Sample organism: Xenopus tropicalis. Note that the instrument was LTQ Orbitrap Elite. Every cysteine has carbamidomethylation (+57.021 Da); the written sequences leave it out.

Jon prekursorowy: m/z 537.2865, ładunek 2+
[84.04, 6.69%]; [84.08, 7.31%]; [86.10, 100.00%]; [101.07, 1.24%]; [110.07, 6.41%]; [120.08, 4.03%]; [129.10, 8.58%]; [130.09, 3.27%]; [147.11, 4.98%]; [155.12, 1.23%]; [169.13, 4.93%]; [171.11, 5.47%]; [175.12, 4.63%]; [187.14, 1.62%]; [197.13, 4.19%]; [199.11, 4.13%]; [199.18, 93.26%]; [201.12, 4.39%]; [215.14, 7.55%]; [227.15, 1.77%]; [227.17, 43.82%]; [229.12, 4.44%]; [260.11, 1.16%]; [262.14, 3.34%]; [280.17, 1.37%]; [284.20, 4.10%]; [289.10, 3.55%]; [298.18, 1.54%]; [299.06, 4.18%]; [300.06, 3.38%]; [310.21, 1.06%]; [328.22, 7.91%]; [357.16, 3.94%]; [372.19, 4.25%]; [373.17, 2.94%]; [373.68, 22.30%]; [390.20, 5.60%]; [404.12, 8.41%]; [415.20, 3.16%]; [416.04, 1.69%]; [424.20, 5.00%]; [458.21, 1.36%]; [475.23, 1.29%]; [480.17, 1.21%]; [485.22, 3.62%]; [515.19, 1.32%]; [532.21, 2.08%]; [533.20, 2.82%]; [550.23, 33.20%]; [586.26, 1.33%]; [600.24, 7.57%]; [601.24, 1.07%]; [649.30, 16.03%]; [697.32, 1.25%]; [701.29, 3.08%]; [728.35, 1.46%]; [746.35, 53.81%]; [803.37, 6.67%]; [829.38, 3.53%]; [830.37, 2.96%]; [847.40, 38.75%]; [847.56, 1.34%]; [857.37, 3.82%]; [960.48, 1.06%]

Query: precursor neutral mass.
Result 1072.558 Da; calc: (m/z − 1.00728) × 2.

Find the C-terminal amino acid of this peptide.
K = lysine.

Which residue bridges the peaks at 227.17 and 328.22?
For a gap of 101.05, the match is threonine (T), with residue mass 101.05.

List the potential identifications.
LITPVCQDK (very strong, 99%)

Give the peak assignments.
84.04,imm(Q-NH3)
84.08,imm(K-NH3)
86.10,imm(L/I)
101.07,imm(Q)
129.10,y1-H2O
130.09,y1-NH3
147.11,y1
169.13,int. PV-CO
171.11,int. TP-CO
187.14,int. IT-CO
197.13,int. PV
199.11,int. TP
199.18,a2
215.14,int. IT
227.17,b2
260.11,int. VC
262.14,y2
280.17,int. TPV-H2O
289.10,int. CQ
298.18,int. TPV
310.21,b3-H2O
328.22,b3
357.16,int. PVC
372.19,y3-H2O
373.17,y3-NH3
373.68,y6^2
390.20,y3
404.12,int. CQD
415.20,y7-H2O^2
424.20,y7^2
458.21,int. TPVC
485.22,int. PVCQ
532.21,y4-H2O
533.20,y4-NH3
550.23,y4
600.24,int. PVCQD
601.24,int. PVCQD 13C
649.30,y5
746.35,y6
829.38,y7-H2O
830.37,y7-NH3
847.40,y7
960.48,y8

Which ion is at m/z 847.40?
You are looking at y7 at m/z 847.40, which corresponds to the last 7 residues (TPVCQDK), charge 1+.

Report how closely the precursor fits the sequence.
Calc. m/z 537.2866, error -0.2 ppm.

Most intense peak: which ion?
The peak at m/z 86.10 belongs to imm(L/I), i.e. the immonium ion of leucine or isoleucine.